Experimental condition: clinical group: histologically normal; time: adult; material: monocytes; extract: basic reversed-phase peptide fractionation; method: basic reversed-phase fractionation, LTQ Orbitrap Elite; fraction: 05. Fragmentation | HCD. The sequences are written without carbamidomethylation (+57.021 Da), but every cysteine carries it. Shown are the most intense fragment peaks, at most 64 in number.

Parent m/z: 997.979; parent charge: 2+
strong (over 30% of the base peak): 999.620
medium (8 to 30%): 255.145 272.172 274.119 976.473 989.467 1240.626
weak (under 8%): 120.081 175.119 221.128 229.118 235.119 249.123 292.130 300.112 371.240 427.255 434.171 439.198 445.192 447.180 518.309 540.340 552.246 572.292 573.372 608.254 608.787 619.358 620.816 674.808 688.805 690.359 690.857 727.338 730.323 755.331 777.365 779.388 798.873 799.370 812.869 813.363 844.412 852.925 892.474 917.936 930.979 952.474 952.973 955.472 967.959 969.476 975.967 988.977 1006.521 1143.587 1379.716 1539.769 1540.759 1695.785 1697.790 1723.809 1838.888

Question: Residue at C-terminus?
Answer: That is arginine (R).

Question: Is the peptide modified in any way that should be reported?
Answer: Affirmative: carbamylation on the N-terminus.

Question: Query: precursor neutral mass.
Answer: Evaluating 2 × (m/z − 1.00728) gives 1993.943 Da.

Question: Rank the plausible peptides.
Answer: [+43.0058]-TFFCRPHNICTFVPR (0.99)

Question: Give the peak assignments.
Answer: 120.081 -> immonium F, 175.119 -> y1, 255.145 -> y2-NH3, 272.172 -> y2, 274.119 -> b2-H2O, 292.130 -> b2, 371.240 -> y3, 439.198 -> b3, 518.309 -> y4, 552.246 -> b8 2+, 572.292 -> y9 2+, 608.787 -> b9 2+, 619.358 -> y5, 620.816 -> y10 2+, 688.805 -> b10 2+, 690.359 -> y11-NH3 2+, 690.857 -> y11-NH3 2+ iso1, 727.338 -> a5, 730.323 -> b11-H2O 2+, 755.331 -> b5, 779.388 -> y6, 812.869 -> b12 2+, 813.363 -> b12 2+ iso1, 892.474 -> y7, 988.977 -> precursor-H2O 2+, 989.467 -> precursor-NH3 2+, 1006.521 -> y8, 1240.626 -> y10

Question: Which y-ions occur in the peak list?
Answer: y1, y2, y3, y4, y5, y6, y7, y8, y9 and y10.

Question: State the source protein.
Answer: Myeloblastin (PRTN3, P24158), residues 179 to 193.